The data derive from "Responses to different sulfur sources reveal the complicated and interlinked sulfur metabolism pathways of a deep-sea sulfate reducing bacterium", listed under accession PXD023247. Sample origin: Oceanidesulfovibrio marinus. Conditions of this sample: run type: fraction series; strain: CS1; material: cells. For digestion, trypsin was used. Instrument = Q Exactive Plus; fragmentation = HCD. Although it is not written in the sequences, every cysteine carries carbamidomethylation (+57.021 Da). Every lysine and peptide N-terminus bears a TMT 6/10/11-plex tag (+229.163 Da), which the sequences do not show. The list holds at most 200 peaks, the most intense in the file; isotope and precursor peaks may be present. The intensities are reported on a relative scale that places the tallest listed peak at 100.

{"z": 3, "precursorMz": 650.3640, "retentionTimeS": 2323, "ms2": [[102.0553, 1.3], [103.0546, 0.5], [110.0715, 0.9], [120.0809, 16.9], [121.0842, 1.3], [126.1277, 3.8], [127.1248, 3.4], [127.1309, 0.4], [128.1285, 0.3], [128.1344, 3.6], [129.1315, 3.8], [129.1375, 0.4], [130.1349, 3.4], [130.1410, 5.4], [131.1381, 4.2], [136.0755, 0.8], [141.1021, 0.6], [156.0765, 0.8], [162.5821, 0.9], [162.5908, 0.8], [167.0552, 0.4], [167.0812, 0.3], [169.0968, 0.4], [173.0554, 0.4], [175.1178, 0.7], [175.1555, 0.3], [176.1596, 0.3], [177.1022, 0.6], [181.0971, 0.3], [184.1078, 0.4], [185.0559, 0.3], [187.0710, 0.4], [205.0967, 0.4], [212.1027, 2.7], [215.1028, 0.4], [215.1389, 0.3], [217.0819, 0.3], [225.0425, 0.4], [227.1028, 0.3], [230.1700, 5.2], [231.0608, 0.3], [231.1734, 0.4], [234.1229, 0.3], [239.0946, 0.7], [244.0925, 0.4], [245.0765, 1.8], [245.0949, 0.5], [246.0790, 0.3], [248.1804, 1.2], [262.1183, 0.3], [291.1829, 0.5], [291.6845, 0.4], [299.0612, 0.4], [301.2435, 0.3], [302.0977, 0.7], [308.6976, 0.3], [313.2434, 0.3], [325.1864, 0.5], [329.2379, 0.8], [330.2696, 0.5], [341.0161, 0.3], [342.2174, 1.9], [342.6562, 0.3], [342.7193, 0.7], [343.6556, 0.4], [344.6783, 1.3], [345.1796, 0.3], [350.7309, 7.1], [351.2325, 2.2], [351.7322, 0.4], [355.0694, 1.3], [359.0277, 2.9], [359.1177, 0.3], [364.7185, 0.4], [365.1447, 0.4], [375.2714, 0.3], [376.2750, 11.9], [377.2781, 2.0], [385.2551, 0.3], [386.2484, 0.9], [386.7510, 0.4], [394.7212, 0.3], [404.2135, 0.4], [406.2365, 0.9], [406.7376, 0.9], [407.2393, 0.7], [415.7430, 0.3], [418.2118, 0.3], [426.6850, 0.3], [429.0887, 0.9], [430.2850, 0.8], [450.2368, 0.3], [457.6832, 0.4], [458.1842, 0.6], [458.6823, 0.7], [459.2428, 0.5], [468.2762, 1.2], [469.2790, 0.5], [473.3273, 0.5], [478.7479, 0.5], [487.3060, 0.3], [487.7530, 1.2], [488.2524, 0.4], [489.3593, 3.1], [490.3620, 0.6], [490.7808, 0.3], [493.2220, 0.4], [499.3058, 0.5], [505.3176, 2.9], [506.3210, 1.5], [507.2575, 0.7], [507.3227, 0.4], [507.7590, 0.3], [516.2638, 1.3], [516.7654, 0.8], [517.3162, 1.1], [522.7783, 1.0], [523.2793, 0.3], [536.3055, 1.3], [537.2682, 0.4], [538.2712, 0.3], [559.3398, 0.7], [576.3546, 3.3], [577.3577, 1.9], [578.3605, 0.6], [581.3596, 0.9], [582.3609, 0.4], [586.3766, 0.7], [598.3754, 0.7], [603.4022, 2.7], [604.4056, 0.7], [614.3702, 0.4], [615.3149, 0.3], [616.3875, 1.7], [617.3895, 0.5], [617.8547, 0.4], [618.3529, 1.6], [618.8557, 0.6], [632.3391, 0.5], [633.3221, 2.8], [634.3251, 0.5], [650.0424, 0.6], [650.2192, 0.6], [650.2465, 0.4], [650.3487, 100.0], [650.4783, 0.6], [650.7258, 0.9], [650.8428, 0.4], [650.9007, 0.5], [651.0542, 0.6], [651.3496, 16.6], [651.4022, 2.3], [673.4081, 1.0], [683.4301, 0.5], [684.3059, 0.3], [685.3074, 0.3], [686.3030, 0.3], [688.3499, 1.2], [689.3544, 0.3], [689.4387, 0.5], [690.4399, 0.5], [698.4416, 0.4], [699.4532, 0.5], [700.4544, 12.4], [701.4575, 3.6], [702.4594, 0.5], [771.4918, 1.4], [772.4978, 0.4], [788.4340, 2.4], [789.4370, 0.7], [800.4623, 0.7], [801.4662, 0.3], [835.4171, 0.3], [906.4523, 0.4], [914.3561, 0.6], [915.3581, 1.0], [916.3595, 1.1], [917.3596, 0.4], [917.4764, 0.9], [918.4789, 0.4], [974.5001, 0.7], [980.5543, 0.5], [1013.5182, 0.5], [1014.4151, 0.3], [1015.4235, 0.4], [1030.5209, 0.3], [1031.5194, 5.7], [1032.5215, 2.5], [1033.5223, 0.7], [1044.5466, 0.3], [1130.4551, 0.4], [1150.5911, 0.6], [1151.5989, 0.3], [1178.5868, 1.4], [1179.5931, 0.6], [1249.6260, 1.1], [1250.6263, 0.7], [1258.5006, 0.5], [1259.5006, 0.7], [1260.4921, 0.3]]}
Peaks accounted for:
| m/z | ion |
|---|---|
| 120.0809 | imm F |
| 700.4544 | y4 |
| 376.2750 | y1 |
| 350.7309 | y4²⁺ |
| 1031.5194 | b9 |
| 130.1410 | reporter ion |
| 230.1700 | tag ion |
| 131.1381 | reporter ion |
| 129.1315 | reporter ion |
| 126.1277 | reporter ion |
| 701.4575 | y4 M+1 |
| 128.1344 | reporter ion |
| 130.1349 | reporter ion |
| 127.1248 | reporter ion |
| 489.3593 | y2 |
| 603.4022 | y3 |
| 212.1027 | internal-PN |
| 1032.5215 | b9 M+1 |
| 788.4340 | b6 |
| 351.2325 | y4²⁺ M+1 |
| 377.2781 | y1 M+1 |
| 342.2174 | y4-NH3²⁺ |
| 245.0765 | internal-DE |
| 616.3875 | b4 |
| 1178.5868 | b10 |
| 771.4918 | y5 |
| 102.0553 | imm E |
| 121.0842 | imm F M+1 |
| 1249.6260 | b11 |
| 517.3162 | b3 |
| 673.4081 | b5 |
| 917.4764 | b7 |
| 386.2484 | y5²⁺ |
| 430.2850 | b2 |
| 329.2379 | b1 |
| 604.4056 | y3 M+1 |
| 598.3754 | b4-H2O |
| 1250.6263 | b11 M+1 |
| 974.5001 | b8 |
| 302.0977 | internal-GDE |
| 789.4370 | b6 M+1 |
| 1033.5223 | b9 M+2 |
| 586.3766 | y3-NH3 |
| 342.7193 | y4-NH3²⁺ M+1 |
| 1179.5931 | b10 M+1 |
| 490.3620 | y2 M+1 |
| 1150.5911 | a10 |
| 141.1021 | internal-AP-CO |
| 177.1022 | internal-GF-CO |
| 325.1864 | internal-PNL |
| 499.3058 | b3-H2O |
| 702.4594 | y4 M+2 |
| 683.4301 | y4-NH3 |
| 617.3895 | b4 M+1 |
| 244.0925 | internal-EGG |
| 129.1375 | reporter ion |
| 772.4978 | y5 M+1 |
| 169.0968 | internal-AP |
| 231.1734 | tag ion M+1 |
| 184.1078 | internal-PN-CO |
| 127.1309 | reporter ion |
| 386.7510 | y5²⁺ M+1 |
| 918.4789 | b7 M+1 |
| 351.7322 | y4²⁺ M+2 |
| 205.0967 | internal-GF |
| 187.0710 | internal-EG |
| 173.0554 | internal-GD |
| 262.1183 | internal-GGF |
| 128.1285 | reporter ion |
| 1151.5989 | a10 M+1 |
| 246.0790 | internal-DE M+1 |
| 217.0819 | internal-DE-CO |
| 359.1177 | internal-GDEG |
| 301.2435 | a1 |
Leading candidate: VTSVGDEGGFAPNLK
Confidence: 0.99
Mods: only the fixed ones; Elemental formula: C81[13C]8H143N19[15N]2O27; Bonds covered: 14 of 14; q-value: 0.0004; Protein match: Enolase (eno, A0A6P1ZJP1); Residues: 199-213; Organism: Oceanidesulfovibrio marinus; Residues whose order the peaks leave open: none